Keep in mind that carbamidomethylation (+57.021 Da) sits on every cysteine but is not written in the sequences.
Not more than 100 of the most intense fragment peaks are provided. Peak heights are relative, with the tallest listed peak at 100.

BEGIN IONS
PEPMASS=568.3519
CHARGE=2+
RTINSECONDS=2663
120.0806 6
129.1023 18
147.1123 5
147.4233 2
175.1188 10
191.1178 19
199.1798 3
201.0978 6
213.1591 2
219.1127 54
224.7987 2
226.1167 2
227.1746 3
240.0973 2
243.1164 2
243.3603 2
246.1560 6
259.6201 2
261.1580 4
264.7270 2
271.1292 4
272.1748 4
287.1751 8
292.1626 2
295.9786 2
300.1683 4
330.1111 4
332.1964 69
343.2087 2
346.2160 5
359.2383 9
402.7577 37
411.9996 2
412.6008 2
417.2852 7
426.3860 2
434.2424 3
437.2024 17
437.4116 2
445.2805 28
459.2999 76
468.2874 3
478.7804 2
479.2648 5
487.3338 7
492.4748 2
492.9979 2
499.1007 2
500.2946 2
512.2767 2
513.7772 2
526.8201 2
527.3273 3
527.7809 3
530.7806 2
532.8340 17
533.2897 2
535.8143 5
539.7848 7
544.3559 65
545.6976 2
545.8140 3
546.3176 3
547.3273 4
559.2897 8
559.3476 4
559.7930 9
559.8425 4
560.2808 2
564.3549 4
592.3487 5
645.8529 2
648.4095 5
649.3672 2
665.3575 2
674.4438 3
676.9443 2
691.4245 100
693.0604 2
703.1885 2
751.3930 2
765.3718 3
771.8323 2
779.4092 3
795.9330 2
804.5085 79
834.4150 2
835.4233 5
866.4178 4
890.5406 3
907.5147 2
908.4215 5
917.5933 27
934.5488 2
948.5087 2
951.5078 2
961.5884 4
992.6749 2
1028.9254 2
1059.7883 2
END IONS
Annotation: y1 +R at 175.1188; y2 +A at 246.1560; y3 +L at 359.2383; y4 +K at 487.3338; y5 +G at 544.3559; y6 +F at 691.4245; y6++ at 346.2160; y7 +L at 804.5085; y7++ at 402.7577; y8 +I at 917.5933; y8++ at 459.2999; y9++ +F at 532.8340; b2 +AF at 219.1127; b3 +I at 332.1964; b4 +L at 445.2805; b5 +F at 592.3487; b6 +G at 649.3672; b8 +KL at 890.5406; b9 +A at 961.5884; y5-NH3 at 527.3273; a2 at 191.1178; a4 at 417.2852; a5 at 564.3549; precursor-H2O++ at 559.3476; precursor-NH3++ at 559.8425; internal IL-CO at 199.1798; internal IL at 227.1746; internal FI at 261.1580; immonium F at 120.0806
Proposed sequence: AFILFGKLAR
Chance of being right: 99%
Not ruled out: none close
Mods: none
Elemental formula: C56H90N14O11
Error: -1.8 ppm
Matched intensity: 73%
Backbone bonds with an ion: 9 of 9
Stretches of unproven order: none

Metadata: Sample conditions: run type: standard. The data were collected using HCD fragmentation. Material: synthetic peptides.